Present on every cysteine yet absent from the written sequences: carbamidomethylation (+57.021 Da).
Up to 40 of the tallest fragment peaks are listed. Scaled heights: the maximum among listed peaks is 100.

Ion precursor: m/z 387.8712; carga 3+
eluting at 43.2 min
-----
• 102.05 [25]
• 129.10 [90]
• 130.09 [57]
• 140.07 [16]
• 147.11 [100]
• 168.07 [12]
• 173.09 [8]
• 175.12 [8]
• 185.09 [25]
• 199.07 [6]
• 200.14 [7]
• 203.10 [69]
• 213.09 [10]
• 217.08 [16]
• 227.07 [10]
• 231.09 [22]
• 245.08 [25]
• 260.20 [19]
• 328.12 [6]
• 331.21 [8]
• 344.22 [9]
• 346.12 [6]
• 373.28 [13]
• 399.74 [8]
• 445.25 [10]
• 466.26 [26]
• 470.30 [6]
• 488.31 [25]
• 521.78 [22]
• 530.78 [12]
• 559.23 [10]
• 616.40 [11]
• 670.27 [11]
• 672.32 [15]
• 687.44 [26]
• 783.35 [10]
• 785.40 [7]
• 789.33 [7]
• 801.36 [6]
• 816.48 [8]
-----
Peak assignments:
imm(E)	102.05
y1-H2O	129.10
y1-NH3	130.09
y1	147.11
internal AK	200.14
a2	203.10
b2-H2O	213.09
internal ED-CO	217.08
internal ED-H2O	227.07
b2	231.09
internal ED	245.08
y2	260.20
b3-H2O	328.12
y6++	344.22
b3	346.12
y3	373.28
y7-H2O++	399.74
y8++	466.26
y4-H2O	470.30
y4	488.31
y9-H2O++	521.78
y9++	530.78
y5	616.40
y6	687.44
b7	789.33
y7	816.48
Leading candidate: TEDEAKDIIK (confidence 99%)
Chemical formula: C49H84N12O20 | Theoretical neutral mass: 1160.5925 Da | Matched intensity: 81% | Precursor neutral mass: 1160.592 Da | Order not fixed by the main ion series: none

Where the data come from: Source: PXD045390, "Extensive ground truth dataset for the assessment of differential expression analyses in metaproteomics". The protease here was trypsin. Mass spectrometer: Orbitrap Exploris 480. Fragmentation method: HCD.